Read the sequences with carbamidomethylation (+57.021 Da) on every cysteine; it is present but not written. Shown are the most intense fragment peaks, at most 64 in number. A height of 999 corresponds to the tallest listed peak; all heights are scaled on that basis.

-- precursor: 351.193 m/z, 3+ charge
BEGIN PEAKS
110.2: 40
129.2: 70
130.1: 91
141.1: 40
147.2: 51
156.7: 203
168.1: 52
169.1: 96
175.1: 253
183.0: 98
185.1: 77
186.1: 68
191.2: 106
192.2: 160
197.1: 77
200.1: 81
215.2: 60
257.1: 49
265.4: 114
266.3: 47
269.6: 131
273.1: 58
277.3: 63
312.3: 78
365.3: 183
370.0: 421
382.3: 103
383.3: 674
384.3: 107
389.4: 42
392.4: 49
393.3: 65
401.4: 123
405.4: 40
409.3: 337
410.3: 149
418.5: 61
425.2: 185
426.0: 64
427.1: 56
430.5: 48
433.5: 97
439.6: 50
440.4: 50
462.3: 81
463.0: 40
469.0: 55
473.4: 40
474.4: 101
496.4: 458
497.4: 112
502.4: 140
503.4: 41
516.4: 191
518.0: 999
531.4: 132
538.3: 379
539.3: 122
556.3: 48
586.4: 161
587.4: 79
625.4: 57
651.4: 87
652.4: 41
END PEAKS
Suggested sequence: QGQIELAHR [0.99]
Monoisotopic mass: 1050.5570 Da
Matched intensity: 47%
Protein match: NtrC family transcriptional regulator (B9G79_09635, A0A1Z3N8Q0)
Taxon: Bdellovibrio bacteriovorus
Order not fixed by the main ion series: G2-Q3
Assignments: 175.1 y1, 312.3 y2, 156.7 y2 2+, 383.3 y3, 192.2 y3 2+, 496.4 y4, 625.4 y5, 370.0 y6 2+, 462.3 y8 2+, 556.3 b5, 365.3 y3-H2O, 168.1 b2-H2O, 169.1 b2-NH3, 409.3 b4-H2O, 538.3 b5-H2O, 651.4 b6-H2O, 110.2 imm. H, 384.3 y3 isotope, 497.4 y4 isotope, 539.3 b5-H2O isotope, 652.4 b6-H2O isotope

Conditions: Conditions of this sample: organism: Bdellovibrio bacteriovorus; material: cells; extract: sucrose gradient top fraction (soluble cytosolic proteins); method: LTQ Orbitrap Velos, CID, 120 min stepped gradient. Enzyme used for proteolysis: trypsin. Fragmentation was done with CID. Fragment m/z values are accurate only to about 0.5.